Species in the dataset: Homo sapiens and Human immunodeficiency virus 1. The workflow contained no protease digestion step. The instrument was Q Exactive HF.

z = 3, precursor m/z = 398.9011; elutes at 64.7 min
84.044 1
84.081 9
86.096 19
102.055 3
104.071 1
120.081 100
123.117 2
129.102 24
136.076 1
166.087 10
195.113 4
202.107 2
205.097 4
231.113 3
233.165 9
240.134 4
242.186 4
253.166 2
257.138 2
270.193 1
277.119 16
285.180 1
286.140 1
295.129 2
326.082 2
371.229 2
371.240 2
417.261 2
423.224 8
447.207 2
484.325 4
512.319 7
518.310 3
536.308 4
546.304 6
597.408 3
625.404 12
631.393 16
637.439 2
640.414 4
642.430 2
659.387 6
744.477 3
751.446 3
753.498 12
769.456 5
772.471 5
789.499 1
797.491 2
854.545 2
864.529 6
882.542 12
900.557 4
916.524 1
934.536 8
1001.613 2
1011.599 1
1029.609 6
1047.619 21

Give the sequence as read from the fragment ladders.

Given a precursor m/z of 398.9011 and a charge of 3+, the neutral mass equals 1193.681 Da.

y series, read from the C-terminus, beginning at water plus a proton (19.018):
y1 166.087: +147.069 = F
y2 295.129: +129.042 = E
y3 423.224: +128.095 = K
y4 536.308: +113.084 = L/I
y 934.536: +398.228 = a gap of unknown composition
y 1047.619: +113.083 = L/I
Gap between the last y ion and the whole peptide (MH+): 147.07 = F

The b series is read from the N-terminus and starts from a proton (1.007):
b 417.261: +416.254 = a gap of unknown composition
b 546.304: +129.043 = E
b 659.387: +113.083 = L/I
b 772.471: +113.084 = L/I
b 1029.609: +257.138 = a gap that fits E + K, or R + T (order open)
From the last b ion to the whole peptide (MH+, less water): 147.07 = F

Given the precursor mass, the b ion at 417.261 and the y ion at 934.536 break bonds that are 156.10 apart: R

Answer: the peptide is FLRELIKEF, with calculated mass 1193.681 Da. Caveat: nothing in these steps tells L from I.

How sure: 99%
Labelled peaks: 120.081 imm(F), 1047.619 y(8), 86.096 imm(L/I), 631.393 a(5), 277.119 y(2)-H2O, 166.087 y(1), 84.081 imm(K-NH3), 233.165 a(2), 423.224 y(3), 934.536 y(7), 512.319 int LREL, 659.387 b(5), 546.304 b(4), 1029.609 b(8), 772.471 b(6), 536.308 y(4), 242.186 int IK, 518.310 a(4), 744.477 a(6), 102.055 imm(E), 1001.613 a(8), 371.229 int IKE, 295.129 y(2), 417.261 b(3), 1011.599 b(8)-H2O, 84.044 imm(E-H2O), 916.524 y(7)-H2O, 270.193 int LR